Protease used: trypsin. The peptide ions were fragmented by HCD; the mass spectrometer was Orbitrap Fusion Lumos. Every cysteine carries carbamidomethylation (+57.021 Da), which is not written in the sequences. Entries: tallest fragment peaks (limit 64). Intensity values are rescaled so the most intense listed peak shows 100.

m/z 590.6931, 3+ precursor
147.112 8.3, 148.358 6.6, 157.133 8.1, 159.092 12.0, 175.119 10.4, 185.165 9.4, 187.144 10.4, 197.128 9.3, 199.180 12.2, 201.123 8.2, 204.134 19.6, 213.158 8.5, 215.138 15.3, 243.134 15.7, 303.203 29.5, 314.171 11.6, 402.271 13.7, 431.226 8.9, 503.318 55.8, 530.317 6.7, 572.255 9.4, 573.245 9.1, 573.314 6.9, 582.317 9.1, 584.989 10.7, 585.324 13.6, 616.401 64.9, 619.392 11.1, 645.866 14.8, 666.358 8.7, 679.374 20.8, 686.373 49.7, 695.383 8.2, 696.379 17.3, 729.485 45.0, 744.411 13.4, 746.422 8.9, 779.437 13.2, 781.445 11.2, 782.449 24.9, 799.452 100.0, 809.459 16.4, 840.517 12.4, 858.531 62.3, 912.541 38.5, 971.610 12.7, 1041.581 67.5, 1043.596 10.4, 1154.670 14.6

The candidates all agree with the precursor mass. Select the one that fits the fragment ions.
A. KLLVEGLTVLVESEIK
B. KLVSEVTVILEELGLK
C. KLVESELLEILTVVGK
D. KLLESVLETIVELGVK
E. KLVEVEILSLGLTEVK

C fits best.

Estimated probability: 99%
Identified fragments: 147.112 y1 | 185.165 int. LV-CO | 187.144 int. LT-CO | 197.128 int. LT-H2O | 201.123 int. TV | 204.134 y2 | 213.158 int. LV | 215.138 int. LT | 243.134 int. EL | 303.203 y3 | 402.271 y4 | 503.318 y5 | 616.401 y6 | 686.373 b6 | 729.485 y7 | 781.445 b7-H2O | 799.452 b7 | 840.517 y8-H2O | 858.531 y8 | 912.541 b8 | 971.610 y9 | 1041.581 b9 | 1154.670 b10